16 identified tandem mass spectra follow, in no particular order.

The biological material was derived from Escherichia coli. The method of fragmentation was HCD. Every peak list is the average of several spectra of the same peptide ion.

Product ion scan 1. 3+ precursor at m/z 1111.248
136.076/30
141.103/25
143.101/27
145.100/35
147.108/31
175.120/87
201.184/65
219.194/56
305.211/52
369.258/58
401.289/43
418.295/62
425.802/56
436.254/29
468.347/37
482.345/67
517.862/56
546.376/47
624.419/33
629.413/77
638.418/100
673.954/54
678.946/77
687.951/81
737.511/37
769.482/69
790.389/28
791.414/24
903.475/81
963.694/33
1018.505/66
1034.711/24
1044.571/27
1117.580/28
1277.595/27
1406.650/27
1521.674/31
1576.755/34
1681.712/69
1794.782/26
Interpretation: [iTRAQ8plex]-K[iTRAQ8plex]LIAGPSVYIC[Carbamidomethyl]DEC[Carbamidomethyl]VDLC[Carbamidomethyl]NDIIR (secure)
From protein: ATP-dependent Clp protease ATP-binding subunit ClpX (clpX, P0A6H1); Species: Escherichia coli; Residues whose order the peaks leave open: P6-S7, C18-D20
Peak labels: 136.076 (imm(Y)); 175.120 (y1); 305.211 (tag ion); 369.258 (b1(2+)); 401.289 (y3); 425.802 (b2(2+)); 482.345 (b3(2+)); 517.862 (b4(2+)); 546.376 (b5(2+)); 629.413 (b7-H2O(2+)); 638.418 (b7(2+)); 678.946 (b8-H2O(2+)); 687.951 (b8(2+)); 737.511 (b1); 769.482 (b9(2+)); 790.389 (y6); 903.475 (y7); 963.694 (b3); 1018.505 (y8); 1034.711 (b4); 1117.580 (y9); 1277.595 (y10); 1406.650 (y11); 1521.674 (y12); 1681.712 (y13); 1794.782 (y14)

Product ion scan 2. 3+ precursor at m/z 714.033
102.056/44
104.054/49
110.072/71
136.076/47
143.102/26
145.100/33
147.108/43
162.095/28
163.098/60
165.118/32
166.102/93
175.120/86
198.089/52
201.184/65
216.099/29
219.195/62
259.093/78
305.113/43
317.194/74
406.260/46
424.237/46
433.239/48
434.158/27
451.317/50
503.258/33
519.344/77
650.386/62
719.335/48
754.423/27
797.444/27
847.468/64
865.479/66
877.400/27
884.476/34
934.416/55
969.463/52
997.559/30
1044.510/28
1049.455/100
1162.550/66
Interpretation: [iTRAQ8plex]-TLMNTIIN[Deamidated]GSASEADAAR (secure)
From protein: Stringent starvation protein A (sspA, P0ACA3); Species: Escherichia coli; Residues whose order the peaks leave open: N4-T5, S10-A11, S12-E13, A14-D15
Peak labels: 102.056 (imm(E)); 104.054 (imm(M)); 175.120 (y1); 198.089 (int(NT-H2O)); 216.099 (int(NT)); 317.194 (y3); 406.260 (b1); 503.258 (y5); 519.344 (b2); 650.386 (b3); 719.335 (y7); 847.468 (b5-H2O); 865.479 (b5); 877.400 (y9); 934.416 (y10); 1049.455 (y11); 1162.550 (y12)

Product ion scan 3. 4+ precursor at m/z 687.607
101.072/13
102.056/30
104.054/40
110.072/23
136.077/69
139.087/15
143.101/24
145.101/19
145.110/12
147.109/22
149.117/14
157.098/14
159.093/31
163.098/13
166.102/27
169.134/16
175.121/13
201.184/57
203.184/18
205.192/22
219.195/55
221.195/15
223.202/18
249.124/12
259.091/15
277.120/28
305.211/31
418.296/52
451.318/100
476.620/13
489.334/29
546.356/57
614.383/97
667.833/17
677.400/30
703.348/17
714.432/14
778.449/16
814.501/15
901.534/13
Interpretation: [iTRAQ8plex]-LAGMTGTADTEAFEFSSIYK[iTRAQ8plex] (probable)
From protein: Protein translocase subunit SecA (secA, P10408); Species: Escherichia coli; Residues whose order the peaks leave open: G6-F15, S17-I18
Peak labels: 102.056 (imm(E)); 104.054 (imm(M)); 136.077 (imm(Y)); 249.124 (int(FE-CO)); 277.120 (int(FE)); 305.211 (tag ion); 418.296 (b1); 451.318 (y1); 489.334 (b2); 546.356 (b3); 614.383 (y2); 677.400 (b4); 778.449 (b5); 814.501 (y4); 901.534 (y5)

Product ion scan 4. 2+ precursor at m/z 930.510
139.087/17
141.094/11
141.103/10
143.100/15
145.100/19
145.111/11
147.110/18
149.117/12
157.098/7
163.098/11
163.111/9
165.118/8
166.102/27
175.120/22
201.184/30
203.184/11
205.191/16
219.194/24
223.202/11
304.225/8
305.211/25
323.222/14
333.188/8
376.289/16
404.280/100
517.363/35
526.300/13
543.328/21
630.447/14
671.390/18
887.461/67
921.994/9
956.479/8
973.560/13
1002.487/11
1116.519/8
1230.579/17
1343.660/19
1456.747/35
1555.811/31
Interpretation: [iTRAQ8plex]-VLLNNN[Deamidated]SEQPIGTR (secure)
From protein: Large ribosomal subunit protein uL14 (rplN, P0ADY3); Species: Escherichia coli; Residues whose order the peaks leave open: S7-E8, P10-I11, G12-T13
Peak labels: 175.120 (y1); 305.211 (tag ion); 333.188 (y3); 376.289 (a1); 404.280 (b1); 517.363 (b2); 526.300 (y5-NH3); 543.328 (y5); 630.447 (b3); 671.390 (y6); 887.461 (y8); 921.994 (prec-NH3(2+)); 973.560 (b6); 1002.487 (y9); 1116.519 (y10); 1230.579 (y11); 1343.660 (y12); 1456.747 (y13)

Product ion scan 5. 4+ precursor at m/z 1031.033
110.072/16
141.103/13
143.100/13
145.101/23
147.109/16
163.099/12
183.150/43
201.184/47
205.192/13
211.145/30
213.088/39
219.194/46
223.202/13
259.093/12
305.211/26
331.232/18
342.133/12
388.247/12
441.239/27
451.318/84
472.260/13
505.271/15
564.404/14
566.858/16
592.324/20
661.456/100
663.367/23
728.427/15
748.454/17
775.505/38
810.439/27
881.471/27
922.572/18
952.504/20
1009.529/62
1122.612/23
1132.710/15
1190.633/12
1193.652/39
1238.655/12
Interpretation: [iTRAQ8plex]-TGEAFAAGLAPDC[Carbamidomethyl]AITVHTQADTSSPDPLFNPLK[iTRAQ8plex] (probable)
From protein: Phytase AppA (appA, P07102); Species: Escherichia coli; Residues whose order the peaks leave open: T1-E3, P11-D27, P28-L29
Peak labels: 110.072 (imm(H)); 183.150 (int(PL-CO)); 211.145 (int(PL)); 213.088 (int(PD)); 305.211 (tag ion); 331.232 (y3(2+)); 388.247 (y4(2+)); 451.318 (y1); 472.260 (int(PLFN)); 564.404 (y2); 566.858 (y7(2+)); 592.324 (b3); 661.456 (y3); 663.367 (b4); 775.505 (y4); 810.439 (b5); 881.471 (b6); 922.572 (y5); 952.504 (b7); 1009.529 (b8); 1122.612 (b9); 1132.710 (y7); 1193.652 (b10)

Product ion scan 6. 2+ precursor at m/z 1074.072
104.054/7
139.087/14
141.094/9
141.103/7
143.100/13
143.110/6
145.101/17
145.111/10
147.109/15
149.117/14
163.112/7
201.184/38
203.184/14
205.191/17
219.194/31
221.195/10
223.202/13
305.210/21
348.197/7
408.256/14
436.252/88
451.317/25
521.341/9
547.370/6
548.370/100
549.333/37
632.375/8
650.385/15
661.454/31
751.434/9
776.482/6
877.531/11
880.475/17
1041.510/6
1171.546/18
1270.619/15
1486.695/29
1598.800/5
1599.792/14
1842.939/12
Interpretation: [iTRAQ8plex]-MITTEC[Carbamidomethyl]MVTDLPK[iTRAQ8plex] (secure)
From protein: Chaperonin GroEL (groEL, P0A6F5); Species: Escherichia coli; Residues whose order the peaks leave open: C6-M7
Peak labels: 104.054 (imm(M)); 305.210 (tag ion); 408.256 (a1); 436.252 (b1); 451.317 (y1); 521.341 (a2); 548.370 (y2); 549.333 (b2); 632.375 (b3-H2O); 650.385 (b3); 661.454 (y3); 751.434 (b4); 776.482 (y4); 877.531 (y5); 880.475 (b5); 1171.546 (b7); 1270.619 (b8); 1486.695 (b10); 1598.800 (y11); 1599.792 (b11)

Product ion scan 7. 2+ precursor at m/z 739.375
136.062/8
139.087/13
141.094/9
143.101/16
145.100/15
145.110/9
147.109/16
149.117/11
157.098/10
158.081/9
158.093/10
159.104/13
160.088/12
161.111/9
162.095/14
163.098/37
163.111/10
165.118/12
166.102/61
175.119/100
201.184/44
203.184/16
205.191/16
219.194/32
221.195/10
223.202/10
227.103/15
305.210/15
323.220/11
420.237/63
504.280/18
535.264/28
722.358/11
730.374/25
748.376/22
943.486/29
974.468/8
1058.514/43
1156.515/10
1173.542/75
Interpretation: [iTRAQ8plex]-N[Deamidated]DVNPEITDR (secure)
Residues whose order the peaks leave open: V3-N4, P5-E6, I7-D9
Peak labels: 158.093 (y1-NH3); 175.119 (y1); 305.210 (tag ion); 420.237 (b1); 504.280 (y4); 535.264 (b2); 730.374 (y6); 748.376 (b4); 943.486 (y8); 974.468 (b6); 1058.514 (y9)

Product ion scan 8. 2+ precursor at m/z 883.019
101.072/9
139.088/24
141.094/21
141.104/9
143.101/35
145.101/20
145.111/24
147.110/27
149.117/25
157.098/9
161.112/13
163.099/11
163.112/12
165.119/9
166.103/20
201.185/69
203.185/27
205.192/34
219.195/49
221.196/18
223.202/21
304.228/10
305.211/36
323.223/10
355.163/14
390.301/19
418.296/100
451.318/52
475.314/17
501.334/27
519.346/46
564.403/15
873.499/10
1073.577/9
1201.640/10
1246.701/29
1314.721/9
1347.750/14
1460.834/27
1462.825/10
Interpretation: [iTRAQ8plex]-LTPEQAEQIK[iTRAQ8plex] (secure)
From protein: Oxygen-insensitive NAD(P)H nitroreductase (nfsB, P38489); Species: Escherichia coli; Residues whose order the peaks leave open: P3-Q5, A6-E7
Peak labels: 101.072 (imm(Q)); 305.211 (tag ion); 355.163 (int(PEQ)); 390.301 (a1); 418.296 (b1); 451.318 (y1); 501.334 (b2-H2O); 519.346 (b2); 564.403 (y2); 873.499 (b5); 1073.577 (b7); 1201.640 (b8); 1246.701 (y8); 1314.721 (b9); 1347.750 (y9)

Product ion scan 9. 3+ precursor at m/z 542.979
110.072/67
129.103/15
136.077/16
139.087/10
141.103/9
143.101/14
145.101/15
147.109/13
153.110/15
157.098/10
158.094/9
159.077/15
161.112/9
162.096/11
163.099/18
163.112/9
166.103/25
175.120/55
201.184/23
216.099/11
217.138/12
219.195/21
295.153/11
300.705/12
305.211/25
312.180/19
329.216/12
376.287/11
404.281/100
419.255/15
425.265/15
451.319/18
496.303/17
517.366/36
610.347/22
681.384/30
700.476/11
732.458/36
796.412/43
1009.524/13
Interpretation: [iTRAQ8plex]-VLTGGVDANALHR (secure)
From protein: Transcription termination factor Rho (rho, P0AG30); Species: Escherichia coli; Residues whose order the peaks leave open: none
Peak labels: 110.072 (imm(H)); 129.103 (int(GV-CO)); 157.098 (int(GV)); 158.094 (y1-NH3); 159.077 (int(TG)); 175.120 (y1); 216.099 (int(TGG)); 295.153 (y2-NH3); 305.211 (tag ion); 312.180 (y2); 376.287 (a1); 404.281 (b1); 425.265 (y3); 496.303 (y4); 517.366 (b2); 610.347 (y5); 681.384 (y6); 732.458 (b5); 796.412 (y7); 1009.524 (y10)

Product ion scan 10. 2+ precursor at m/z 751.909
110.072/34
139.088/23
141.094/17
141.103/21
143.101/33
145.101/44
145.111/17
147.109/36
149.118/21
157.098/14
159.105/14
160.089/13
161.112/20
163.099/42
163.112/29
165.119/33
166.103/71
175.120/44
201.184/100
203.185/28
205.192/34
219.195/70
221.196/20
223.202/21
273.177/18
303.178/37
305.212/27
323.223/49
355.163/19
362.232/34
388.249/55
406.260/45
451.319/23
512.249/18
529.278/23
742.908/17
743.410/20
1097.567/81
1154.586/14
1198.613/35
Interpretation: [iTRAQ8plex]-TPEQLTPEQR (secure)
From protein: Cell division protein FtsN (ftsN, P29131); Species: Escherichia coli; Residues whose order the peaks leave open: P2-Q4, L5-T6, P7-E8
Peak labels: 175.120 (y1); 303.178 (y2); 305.212 (tag ion); 355.163 (int(PEQ)); 406.260 (b1); 512.249 (y4-NH3); 529.278 (y4); 742.908 (prec-H2O(2+)); 743.410 (y6); 1097.567 (y9)

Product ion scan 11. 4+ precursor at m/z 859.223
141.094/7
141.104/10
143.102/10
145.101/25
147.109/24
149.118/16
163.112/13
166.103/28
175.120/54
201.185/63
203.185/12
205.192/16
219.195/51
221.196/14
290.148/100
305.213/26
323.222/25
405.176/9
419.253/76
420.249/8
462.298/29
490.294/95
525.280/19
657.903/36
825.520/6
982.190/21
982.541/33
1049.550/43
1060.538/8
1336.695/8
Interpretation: [iTRAQ8plex]-NAPPPTK[iTRAQ8plex]PVETQTQSTVPDK[iTRAQ8plex]N[Deamidated]DR (probable)
From protein: LPS-assembly lipoprotein LptM (lptM, P0ADN6); Species: Escherichia coli; Residues whose order the peaks leave open: P3-K7, P8-Q14, S15-V17, P18-K20
Peak labels: 175.120 (y1); 290.148 (y2); 305.213 (tag ion); 405.176 (y3); 419.253 (b1); 420.249 (b1 13C); 462.298 (a2); 490.294 (b2); 525.280 (y6(2+)); 657.903 (b7(2+)); 825.520 (int(PPPTK[iTRAQ8plex])); 982.190 (y21(3+)); 982.541 (y21(3+) 13C); 1049.550 (y6); 1060.538 (y16(2+)); 1336.695 (y9)

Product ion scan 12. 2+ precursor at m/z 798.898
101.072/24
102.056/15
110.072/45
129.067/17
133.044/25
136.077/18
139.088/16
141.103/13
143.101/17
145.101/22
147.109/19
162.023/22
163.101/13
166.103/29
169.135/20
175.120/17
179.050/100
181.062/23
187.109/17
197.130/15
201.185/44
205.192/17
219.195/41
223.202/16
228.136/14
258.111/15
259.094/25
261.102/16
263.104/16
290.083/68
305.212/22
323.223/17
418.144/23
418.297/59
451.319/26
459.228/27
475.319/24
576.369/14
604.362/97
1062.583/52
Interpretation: [iTRAQ8plex]-LGEPVFDVQEC[Carbamidomethyl] (secure)
From protein: DNA-directed RNA polymerase subunit beta (rpoB, P0A8V2); Species: Escherichia coli; Residues whose order the peaks leave open: P4-D7, V8-E10
Peak labels: 101.072 (imm(Q)); 102.056 (imm(E)); 133.044 (imm(C(cam))); 179.050 (y1); 290.083 (y2-H2O); 305.212 (tag ion); 418.144 (y3-H2O); 418.297 (b1); 459.228 (int(PVFD)); 475.319 (b2); 576.369 (a3); 604.362 (b3); 1062.583 (b7)

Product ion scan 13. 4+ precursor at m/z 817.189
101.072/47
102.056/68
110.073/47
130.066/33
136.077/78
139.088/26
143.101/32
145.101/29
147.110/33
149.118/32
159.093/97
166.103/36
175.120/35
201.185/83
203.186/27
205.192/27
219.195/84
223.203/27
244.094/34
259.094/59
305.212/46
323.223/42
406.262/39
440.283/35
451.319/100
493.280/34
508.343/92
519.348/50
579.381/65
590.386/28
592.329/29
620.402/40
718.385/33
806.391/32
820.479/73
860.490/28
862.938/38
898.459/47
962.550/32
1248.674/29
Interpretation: [iTRAQ8plex]-TITVQDAAEFDWTQAQLAFFVAGK[iTRAQ8plex] (probable)
From protein: USG-1 protein (usg, P08390); Species: Escherichia coli; Residues whose order the peaks leave open: V4-D6, A7-V21
Peak labels: 101.072 (imm(Q)); 102.056 (imm(E)); 159.093 (imm(W)); 305.212 (tag ion); 406.262 (b1); 451.319 (y1); 508.343 (y2); 519.348 (b2); 579.381 (y3); 620.402 (b3); 962.550 (b6)

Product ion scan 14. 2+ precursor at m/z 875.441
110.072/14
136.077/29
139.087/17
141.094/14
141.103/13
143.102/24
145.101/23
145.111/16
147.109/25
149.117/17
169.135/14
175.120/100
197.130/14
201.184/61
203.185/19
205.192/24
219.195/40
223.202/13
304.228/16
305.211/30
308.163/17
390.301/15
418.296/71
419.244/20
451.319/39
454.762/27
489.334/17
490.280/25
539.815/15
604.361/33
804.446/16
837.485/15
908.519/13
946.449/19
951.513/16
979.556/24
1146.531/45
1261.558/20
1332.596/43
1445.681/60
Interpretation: [iTRAQ8plex]-LADAEFFFNTDR (secure)
From protein: Glycine--tRNA ligase beta subunit (glyS, P00961); Species: Escherichia coli; Residues whose order the peaks leave open: A4-E5, F7-D11
Peak labels: 175.120 (y1); 305.211 (tag ion); 390.301 (a1); 418.296 (b1); 489.334 (b2); 604.361 (b3); 804.446 (b5); 946.449 (y7); 951.513 (b6); 1146.531 (y9); 1261.558 (y10); 1332.596 (y11)

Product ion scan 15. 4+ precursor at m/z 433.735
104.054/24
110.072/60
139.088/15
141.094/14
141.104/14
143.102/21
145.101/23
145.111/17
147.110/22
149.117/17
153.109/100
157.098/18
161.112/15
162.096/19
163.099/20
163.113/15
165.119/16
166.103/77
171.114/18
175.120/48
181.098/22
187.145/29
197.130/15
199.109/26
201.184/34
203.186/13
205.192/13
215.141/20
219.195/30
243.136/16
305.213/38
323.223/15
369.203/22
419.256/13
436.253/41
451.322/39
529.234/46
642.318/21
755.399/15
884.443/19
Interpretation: [iTRAQ8plex]-MTPTIELIC[Carbamidomethyl]GHR (secure)
From protein: Oxygen-insensitive NADPH nitroreductase (nfsA, P17117); Species: Escherichia coli; Residues whose order the peaks leave open: T2-I5, G10-H11
Peak labels: 104.054 (imm(M)); 110.072 (imm(H)); 175.120 (y1); 305.213 (tag ion); 369.203 (y3); 436.253 (b1); 529.234 (y4); 642.318 (y5); 755.399 (y6); 884.443 (y7)

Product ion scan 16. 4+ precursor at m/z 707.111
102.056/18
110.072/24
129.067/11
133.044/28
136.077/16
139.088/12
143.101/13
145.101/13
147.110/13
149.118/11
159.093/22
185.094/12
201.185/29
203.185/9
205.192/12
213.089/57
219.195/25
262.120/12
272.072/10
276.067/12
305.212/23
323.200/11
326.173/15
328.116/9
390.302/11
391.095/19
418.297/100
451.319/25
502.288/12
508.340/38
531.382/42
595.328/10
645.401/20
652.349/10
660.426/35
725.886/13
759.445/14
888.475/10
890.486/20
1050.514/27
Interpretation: [iTRAQ8plex]-LLEC[Carbamidomethyl]DDPDLFNWLMNHGK[iTRAQ8plex] (secure)
From protein: FAD assembly factor SdhE (sdhE, P64559); Species: Escherichia coli; Residues whose order the peaks leave open: C4-D6, P7-L9
Peak labels: 102.056 (imm(E)); 110.072 (imm(H)); 133.044 (imm(C(cam))); 159.093 (imm(W)); 185.094 (int(DP-CO)); 213.089 (int(DP)); 262.120 (int(FN)); 276.067 (int(C[Carbamidomethyl]D)); 305.212 (tag ion); 323.200 (y3(2+)); 326.173 (int(PDL)); 328.116 (int(DDP)); 390.302 (a1); 391.095 (int(C[Carbamidomethyl]DD)); 418.297 (b1); 451.319 (y1); 502.288 (y6(2+)); 508.340 (y2); 531.382 (b2); 595.328 (y7(2+)); 645.401 (y3); 652.349 (y8(2+)); 660.426 (b3); 725.886 (y9(2+)); 759.445 (y4); 888.475 (y12(2+)); 890.486 (y5); 1050.514 (b6)